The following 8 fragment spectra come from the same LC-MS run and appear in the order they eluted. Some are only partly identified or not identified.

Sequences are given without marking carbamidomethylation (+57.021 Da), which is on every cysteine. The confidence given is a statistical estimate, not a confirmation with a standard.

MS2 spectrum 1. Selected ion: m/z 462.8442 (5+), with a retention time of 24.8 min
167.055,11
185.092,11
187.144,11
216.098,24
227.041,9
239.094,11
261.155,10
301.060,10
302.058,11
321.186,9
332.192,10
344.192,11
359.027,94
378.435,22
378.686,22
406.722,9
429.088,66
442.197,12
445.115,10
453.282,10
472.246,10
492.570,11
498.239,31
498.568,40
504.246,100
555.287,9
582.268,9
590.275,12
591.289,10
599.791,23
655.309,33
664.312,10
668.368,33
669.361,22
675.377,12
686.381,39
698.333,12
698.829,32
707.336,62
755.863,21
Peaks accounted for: 261.155 y2 | 332.192 y3 | 675.377 y6 | 406.722 y7^2+ | 599.791 y10^2+ | 707.336 y12^2+ | 755.863 y13^2+ | 504.246 y13^3+ | 216.098 b2 | 344.192 b3 | 472.246 b4 | 686.381 b6 | 655.309 y11-NH3^2+ | 698.333 y12-H2O^2+ | 698.829 y12-NH3^2+ | 668.368 b6-H2O | 669.361 b6-NH3 | 185.092 internal PS
Peptide: SQKQITIPSQEQEHSQKANK with an M+1 precursor
How sure: very high, 99%
Source protein: Semenogelin-1 (SEMG1, P04279)

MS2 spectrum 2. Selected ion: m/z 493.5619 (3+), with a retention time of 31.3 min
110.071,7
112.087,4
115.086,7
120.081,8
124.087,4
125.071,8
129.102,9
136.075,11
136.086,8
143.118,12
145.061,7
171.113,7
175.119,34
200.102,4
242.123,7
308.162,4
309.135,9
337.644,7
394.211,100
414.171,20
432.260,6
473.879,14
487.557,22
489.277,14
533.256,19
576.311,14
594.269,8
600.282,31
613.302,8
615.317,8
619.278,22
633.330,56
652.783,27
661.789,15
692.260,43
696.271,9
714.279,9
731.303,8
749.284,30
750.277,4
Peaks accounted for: 175.119 y1 | 394.211 y8^2+ | 533.256 y10^2+ | 619.278 y12^2+ | 242.123 b2 | 414.171 b4 | 692.260 b6 | 749.284 b7 | 652.783 b13^2+ | 600.282 y6-NH3 | 487.557 prec-H2O^3+ | 143.118 internal GI-CO | 171.113 internal GI | 112.087 imm(R-NH3) | 136.075 imm(Y)
Peptide: (fo)-GRGDYDGIGGRGDR
How sure: very low, 35%
Also possible: something else, moderate, 65%

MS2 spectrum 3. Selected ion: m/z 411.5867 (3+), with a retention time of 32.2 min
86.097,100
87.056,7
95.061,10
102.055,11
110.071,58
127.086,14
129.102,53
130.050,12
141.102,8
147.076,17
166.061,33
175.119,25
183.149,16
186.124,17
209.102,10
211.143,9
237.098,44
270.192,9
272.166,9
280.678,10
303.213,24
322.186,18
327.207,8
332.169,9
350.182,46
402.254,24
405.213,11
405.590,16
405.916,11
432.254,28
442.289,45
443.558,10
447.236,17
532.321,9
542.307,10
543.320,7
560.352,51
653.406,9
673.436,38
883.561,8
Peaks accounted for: 175.119 y1 | 303.213 y2 | 432.254 y3 | 560.352 y4 | 280.678 y4^2+ | 673.436 y5 | 883.561 y7 | 442.289 y7^2+ | 166.061 b1 | 237.098 b2 | 350.182 b3 | 447.236 b4 | 543.320 y4-NH3 | 272.166 y4-NH3^2+ | 332.169 b3-H2O | 542.307 b5-H2O | 209.102 a2 | 322.186 a3 | 405.916 prec-NH3^3+ | 183.149 internal IP-CO | 211.143 internal IP | 86.097 imm(L/I) | 102.055 imm(E) | 110.071 imm(H)
Peptide: (fo)-HAIPIIKEKR
How sure: moderate, 80%
Also possible: something else, very low, 20%

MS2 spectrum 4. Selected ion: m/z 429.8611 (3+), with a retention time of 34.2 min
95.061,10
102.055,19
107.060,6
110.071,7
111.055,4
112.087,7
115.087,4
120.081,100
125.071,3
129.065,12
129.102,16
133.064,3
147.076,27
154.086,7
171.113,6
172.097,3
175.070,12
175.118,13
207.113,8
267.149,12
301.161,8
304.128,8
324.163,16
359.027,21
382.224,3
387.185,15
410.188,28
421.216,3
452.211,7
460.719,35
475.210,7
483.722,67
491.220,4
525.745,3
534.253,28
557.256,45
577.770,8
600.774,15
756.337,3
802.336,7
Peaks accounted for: 175.118 y1 | 491.220 y5 | 324.163 y6^2+ | 410.188 y8^2+ | 483.722 y9^2+ | 557.256 y10^2+ | 600.774 y11^2+ | 175.070 b2 | 301.161 y3-H2O | 802.336 y8-NH3 | 475.210 y9-NH3^2+ | 304.128 b3-H2O | 147.076 a2 | 112.087 imm(R-NH3) | 120.081 imm(F)
Peptide: SSFFGDRGS(fo)GSR
How sure: moderate, 65%
Also possible: SSFFGDRGSGS(fo)R, very low, 20%
The doubt is over which residue is modified.
Source protein: ATP-dependent RNA helicase DDX3X (Ddx3x, Q62167)

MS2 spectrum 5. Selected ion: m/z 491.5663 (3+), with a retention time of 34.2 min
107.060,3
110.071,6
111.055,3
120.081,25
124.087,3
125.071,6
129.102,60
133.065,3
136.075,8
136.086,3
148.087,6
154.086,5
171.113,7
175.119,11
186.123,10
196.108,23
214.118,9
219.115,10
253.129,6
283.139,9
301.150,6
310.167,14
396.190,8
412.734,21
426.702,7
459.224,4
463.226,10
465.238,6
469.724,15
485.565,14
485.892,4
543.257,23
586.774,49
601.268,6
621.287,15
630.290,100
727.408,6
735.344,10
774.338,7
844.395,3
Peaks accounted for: 175.119 y1 | 463.226 y5 | 310.167 y6^2+ | 396.190 y8^2+ | 469.724 y9^2+ | 543.257 y10^2+ | 586.774 y11^2+ | 630.290 y12^2+ | 214.118 b2 | 301.150 b3 | 621.287 y12-H2O^2+ | 196.108 b2-H2O | 283.139 b3-H2O | 186.123 a2 | 485.565 prec-H2O^3+ | 485.892 prec-NH3^3+ | 120.081 imm(F)
Peptide: (fo)-GKSSFFGDRGSGSR
How sure: moderate, 80%
Also possible: GK(fo)SSFFGDRGSGSR, very low, 10%
The doubt is over which residue is modified.
Source protein: ATP-dependent RNA helicase DDX3X (Ddx3x, Q62167)

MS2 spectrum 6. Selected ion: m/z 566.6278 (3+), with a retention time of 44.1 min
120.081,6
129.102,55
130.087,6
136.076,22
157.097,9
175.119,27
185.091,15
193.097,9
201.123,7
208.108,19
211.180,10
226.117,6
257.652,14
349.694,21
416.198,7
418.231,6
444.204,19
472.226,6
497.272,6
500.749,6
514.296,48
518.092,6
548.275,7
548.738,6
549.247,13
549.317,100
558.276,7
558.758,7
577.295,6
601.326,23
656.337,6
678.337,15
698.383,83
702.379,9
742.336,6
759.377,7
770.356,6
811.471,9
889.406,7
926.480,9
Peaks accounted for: 175.119 y1 | 514.296 y4 | 257.652 y4^2+ | 601.326 y5 | 698.383 y6 | 349.694 y6^2+ | 811.471 y7 | 926.480 y8 | 416.198 b3 | 444.204 b7^2+ | 500.749 b8^2+ | 497.272 y4-NH3 | 157.097 internal PS-CO | 185.091 internal PS
Peptide: (fo)-CKVNNKDLPSPIER
How sure: moderate, 75%
Also possible: CK(fo)VNNKDLPSPIER, very low, 10%; something else, very low, 15%
The doubt is over which residue is modified.

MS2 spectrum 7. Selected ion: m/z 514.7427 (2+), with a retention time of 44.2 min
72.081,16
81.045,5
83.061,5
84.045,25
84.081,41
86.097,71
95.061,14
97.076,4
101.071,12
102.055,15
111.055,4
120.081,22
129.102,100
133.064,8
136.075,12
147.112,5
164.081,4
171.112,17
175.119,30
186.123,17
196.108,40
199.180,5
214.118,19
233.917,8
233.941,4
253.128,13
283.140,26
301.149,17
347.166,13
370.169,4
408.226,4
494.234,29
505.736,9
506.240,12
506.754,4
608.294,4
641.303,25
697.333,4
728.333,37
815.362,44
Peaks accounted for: 175.119 y1 | 347.166 y3 | 494.234 y4 | 641.303 y5 | 728.333 y6 | 815.362 y7 | 214.118 b2 | 301.149 b3 | 370.169 b7^2+ | 196.108 b2-H2O | 283.140 b3-H2O | 186.123 a2 | 505.736 prec-H2O^2+ | 84.081 imm(K-NH3) | 120.081 imm(F) | 506.240 prec-H2O^2+ isotope
Peptide: (fo)-GKSSFFGDR
How sure: moderate, 80%
Also possible: GK(fo)SSFFGDR, very low, 10%
The doubt is over which residue is modified.
Source protein: ATP-dependent RNA helicase DDX3X (Ddx3x, Q62167)

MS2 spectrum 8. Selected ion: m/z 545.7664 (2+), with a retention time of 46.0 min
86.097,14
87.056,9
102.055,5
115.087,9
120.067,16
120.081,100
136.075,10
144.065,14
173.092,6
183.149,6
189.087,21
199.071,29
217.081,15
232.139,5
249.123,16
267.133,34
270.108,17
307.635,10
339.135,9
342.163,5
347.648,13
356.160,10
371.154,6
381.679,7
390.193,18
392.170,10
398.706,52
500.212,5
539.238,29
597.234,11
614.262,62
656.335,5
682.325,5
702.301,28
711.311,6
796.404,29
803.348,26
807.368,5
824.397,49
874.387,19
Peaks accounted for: 120.067 y1 | 267.133 y2 | 500.212 b4 | 614.262 b5 | 307.635 b5^2+ | 711.311 b6 | 356.160 b6^2+ | 824.397 b7 | 102.055 y1-H2O | 249.123 y2-H2O | 597.234 b5-NH3 | 347.648 b6-NH3^2+ | 807.368 b7-NH3 | 87.056 a1 | 796.404 a7 | 86.097 imm(L/I) | 120.081 imm(F)
Peptide: NNDRNPLFT
How sure: very high, 99%
Source protein: Semenogelin-1 (SEMG1, P04279)

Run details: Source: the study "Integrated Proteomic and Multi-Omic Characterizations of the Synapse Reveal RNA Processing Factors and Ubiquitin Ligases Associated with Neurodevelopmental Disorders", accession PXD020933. Species in the dataset: Homo sapiens and Mus musculus. Sample details: material: cortex; genotype: wild type; treatment: immunoprecipitation with anti-DDX3X; time: adult; extract: immunoprecipitate. The digestion used trypsin. Precursors were fragmented using HCD; instrument: Q Exactive.